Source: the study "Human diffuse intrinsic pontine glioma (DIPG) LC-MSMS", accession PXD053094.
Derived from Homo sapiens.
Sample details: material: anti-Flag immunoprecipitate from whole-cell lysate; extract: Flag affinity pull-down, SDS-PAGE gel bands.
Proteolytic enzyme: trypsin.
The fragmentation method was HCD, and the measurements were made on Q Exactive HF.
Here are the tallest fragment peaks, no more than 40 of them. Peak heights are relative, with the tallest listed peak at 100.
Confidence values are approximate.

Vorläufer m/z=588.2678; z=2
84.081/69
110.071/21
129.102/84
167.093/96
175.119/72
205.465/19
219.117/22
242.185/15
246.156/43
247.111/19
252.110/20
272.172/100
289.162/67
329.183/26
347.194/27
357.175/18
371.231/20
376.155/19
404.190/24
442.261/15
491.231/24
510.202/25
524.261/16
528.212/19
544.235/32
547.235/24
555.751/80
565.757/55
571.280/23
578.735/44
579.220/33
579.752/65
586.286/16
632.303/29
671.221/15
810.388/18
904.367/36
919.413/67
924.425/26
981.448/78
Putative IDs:
1. H[+57.0215]GNSHQGEPR [70%]
2. [+57.0215]-HGNSHQGEPR [15%]
Protein's organism: Homo sapiens
Neutral mass: 1174.521 Da
Labelled peaks (top candidate):
84.081/69 <unknown>
110.071/21 <immonium H>
129.102/84 <unknown>
167.093/96 <a1>
175.119/72 <y1>
205.465/19 <unknown>
219.117/22 <unknown>
242.185/15 <unknown>
246.156/43 <unknown>
247.111/19 <unknown>
252.110/20 <b2>
272.172/100 <y2>
289.162/67 <unknown>
329.183/26 <unknown>
347.194/27 <unknown>
357.175/18 <unknown>
371.231/20 <unknown>
376.155/19 <unknown>
404.190/24 <unknown>
442.261/15 <unknown>
491.231/24 <y9++>
510.202/25 <unknown>
524.261/16 <unknown>
528.212/19 <unknown>
544.235/32 <unknown>
547.235/24 <unknown>
555.751/80 <unknown>
565.757/55 <unknown>
571.280/23 <unknown>
578.735/44 <unknown>
579.220/33 <unknown>
579.752/65 <parent-NH3++>
586.286/16 <y5>
632.303/29 <unknown>
671.221/15 <unknown>
810.388/18 <y7>
904.367/36 <b8>
919.413/67 <unknown>
924.425/26 <y8>
981.448/78 <y9>